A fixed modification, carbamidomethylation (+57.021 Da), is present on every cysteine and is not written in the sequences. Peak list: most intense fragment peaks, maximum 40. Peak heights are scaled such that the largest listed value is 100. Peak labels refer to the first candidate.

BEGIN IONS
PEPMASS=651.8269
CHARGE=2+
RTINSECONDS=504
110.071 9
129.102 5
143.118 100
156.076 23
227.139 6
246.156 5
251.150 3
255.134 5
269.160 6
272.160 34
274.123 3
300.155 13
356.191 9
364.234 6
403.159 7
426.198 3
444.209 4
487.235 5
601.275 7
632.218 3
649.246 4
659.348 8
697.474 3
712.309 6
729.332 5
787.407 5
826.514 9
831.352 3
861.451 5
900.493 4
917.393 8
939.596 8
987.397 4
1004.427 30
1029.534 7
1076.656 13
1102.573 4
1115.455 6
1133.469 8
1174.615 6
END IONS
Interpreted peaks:
246.156,y2
274.123,b2
659.348,y6
787.407,y7
900.493,y8
1029.534,y9
Rank 1: LCELQGLQDAR
Assignment confidence: probable, 90%
Precursor error: -0.4 ppm
Share of listed intensity explained: 8%
Backbone bonds with an ion: 5 of 10
Order not shown by the fragments: L1-C2, G6-D9, A10-R11
Apparently also in the isolation window: LIHLEIKPAIR, charge 2, m/z 651.92; its peaks: b3 364.234, y6 697.474, y7 826.514, y8 939.596, y9 1076.656

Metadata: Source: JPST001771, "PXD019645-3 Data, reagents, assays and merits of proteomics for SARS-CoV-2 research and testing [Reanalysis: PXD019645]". Recorded for this sample: material: cells. Protease used: trypsin. Instrument of acquisition: Orbitrap Fusion Lumos.